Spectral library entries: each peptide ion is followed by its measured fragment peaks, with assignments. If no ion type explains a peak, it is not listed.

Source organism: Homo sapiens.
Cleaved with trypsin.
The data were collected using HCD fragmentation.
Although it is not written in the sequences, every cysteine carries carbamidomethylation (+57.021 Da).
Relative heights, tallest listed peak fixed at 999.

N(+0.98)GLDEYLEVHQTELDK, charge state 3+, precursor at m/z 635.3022
101.071 341 Q immonium
102.055 351 E immonium
110.072 416 H immonium
129.102 438 y(1)-H2O+
130.087 304 y(1)-NH3+
136.076 866 Y immonium
143.118 244 GL-CO internal
145.061 233 a(2)+
147.113 367 y(1)+
171.113 82 GL internal
173.056 323 b(2)+
201.124 211 LD-CO internal
217.082 523 DE-CO internal
229.118 299 LD internal
243.134 192 LE internal
245.077 999 DE internal
249.160 228 YL-CO internal
258.145 213 a(3)+
262.140 434 y(2)+
277.155 179 YL internal
375.224 104 y(3)+
401.167 96 b(4)+
406.197 88 EYL internal
408.140 326 DEY internal
435.721 236 y(7)++
521.224 78 LDEY internal
540.771 85 y(9)-H2O++
605.313 221 y(5)+
606.316 279 y(10)++
687.848 191 y(11)++
715.363 78 y(6)-H2O+
716.349 192 y(6)-NH3+
733.375 290 y(6)+
743.363 76 y(12)-H2O++
752.373 95 y(12)++
809.884 218 y(13)++
810.384 258 y(13)++ isotope
870.432 678 y(7)+
969.503 320 y(8)+
1098.538 349 y(9)+
1211.623 90 y(10)+
Certainty: 99%